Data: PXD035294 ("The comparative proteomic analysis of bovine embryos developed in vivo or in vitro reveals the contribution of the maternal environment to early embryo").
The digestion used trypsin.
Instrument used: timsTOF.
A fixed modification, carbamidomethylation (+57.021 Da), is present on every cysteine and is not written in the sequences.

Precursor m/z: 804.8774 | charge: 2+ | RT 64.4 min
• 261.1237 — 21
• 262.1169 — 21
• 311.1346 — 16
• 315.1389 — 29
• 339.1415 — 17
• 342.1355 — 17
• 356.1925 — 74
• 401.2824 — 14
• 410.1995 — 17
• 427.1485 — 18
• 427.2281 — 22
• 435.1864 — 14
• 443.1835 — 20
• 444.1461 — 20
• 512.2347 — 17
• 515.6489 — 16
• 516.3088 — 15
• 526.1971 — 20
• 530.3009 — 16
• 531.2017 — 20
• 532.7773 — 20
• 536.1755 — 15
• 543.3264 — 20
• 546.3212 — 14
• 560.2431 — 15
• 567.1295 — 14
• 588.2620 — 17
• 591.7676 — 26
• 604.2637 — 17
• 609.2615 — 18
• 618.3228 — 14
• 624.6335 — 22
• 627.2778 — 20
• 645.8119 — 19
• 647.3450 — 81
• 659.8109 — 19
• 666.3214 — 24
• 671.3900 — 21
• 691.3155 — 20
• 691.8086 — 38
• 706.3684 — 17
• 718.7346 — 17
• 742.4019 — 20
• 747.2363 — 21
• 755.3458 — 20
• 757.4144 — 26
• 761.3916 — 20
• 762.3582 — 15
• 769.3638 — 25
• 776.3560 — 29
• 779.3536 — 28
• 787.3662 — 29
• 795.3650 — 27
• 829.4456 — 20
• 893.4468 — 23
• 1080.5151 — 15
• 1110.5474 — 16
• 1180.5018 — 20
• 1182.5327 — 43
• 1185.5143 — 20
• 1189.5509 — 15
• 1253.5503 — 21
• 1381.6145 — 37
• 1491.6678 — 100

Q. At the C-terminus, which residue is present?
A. The residue is arginine (R).

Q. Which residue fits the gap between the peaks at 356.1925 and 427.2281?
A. The distance between the peaks is 71.0356, which fits the residue mass of alanine (A), 71.0371.

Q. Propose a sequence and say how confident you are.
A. VQQACEM(ox)VMDILR
Match confidence: 0.98
Next best: nothing close

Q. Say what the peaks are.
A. {"401.2824": "y3", "516.3088": "y4", "647.3450": "y5", "893.4468": "y7", "1182.5327": "y9", "591.7676": "y9++", "1253.5503": "y10", "627.2778": "y10++", "1381.6145": "y11", "691.3155": "y11++", "755.3458": "y12++", "356.1925": "b3", "427.2281": "b4", "1491.6678": "y12-H2O", "410.1995": "b4-NH3", "536.1755": "internal-CEM(ox)V"}